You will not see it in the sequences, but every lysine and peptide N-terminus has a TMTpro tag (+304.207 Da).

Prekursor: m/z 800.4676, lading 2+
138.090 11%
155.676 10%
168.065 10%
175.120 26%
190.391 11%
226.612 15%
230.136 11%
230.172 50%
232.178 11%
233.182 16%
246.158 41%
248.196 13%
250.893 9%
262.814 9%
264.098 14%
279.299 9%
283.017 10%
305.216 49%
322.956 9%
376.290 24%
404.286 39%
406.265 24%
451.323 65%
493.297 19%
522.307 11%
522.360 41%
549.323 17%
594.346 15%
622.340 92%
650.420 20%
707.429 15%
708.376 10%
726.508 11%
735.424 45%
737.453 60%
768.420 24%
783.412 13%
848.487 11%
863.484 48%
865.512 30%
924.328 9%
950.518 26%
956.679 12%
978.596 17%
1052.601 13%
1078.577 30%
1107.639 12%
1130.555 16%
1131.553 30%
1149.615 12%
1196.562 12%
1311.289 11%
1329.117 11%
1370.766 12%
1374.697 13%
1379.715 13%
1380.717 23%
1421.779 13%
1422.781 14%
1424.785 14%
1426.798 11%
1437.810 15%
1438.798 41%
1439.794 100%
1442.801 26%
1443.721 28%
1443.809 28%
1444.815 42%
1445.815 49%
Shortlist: {"TSEIQSQAK": "very high, 99%"}
Modified residues: only the fixed ones | Monoisotopic mass: 1598.9125 Da | Precursor error: +5.1 ppm | Share of listed intensity explained: 39% | Protein match: Apolipoprotein A-II (Apoa2, P09813) | Protein's organism: Mus musculus
Fragment ions: 451.323 y1 +K, 522.360 y2 +A, 650.420 y3 +Q, 737.453 y4 +S, 865.512 y5 +Q, 978.596 y6 +I, 1107.639 y7 +E, 406.265 b1 +T, 493.297 b2 +S, 622.340 b3 +E, 735.424 b4 +I, 863.484 b5 +Q, 950.518 b6 +S, 1078.577 b7 +Q, 1149.615 b8 +A, 848.487 y5-NH3, 594.346 a3, 707.429 a4, 305.216 tag ion

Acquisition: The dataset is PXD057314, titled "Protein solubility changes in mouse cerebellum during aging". In terms of species, the sample is from Mus musculus. Experimental condition: run type: fraction series; material: cerebellum; fraction: 64. The peptides result from digestion with trypsin. Instrument = Orbitrap Exploris 480; fragmentation = HCD.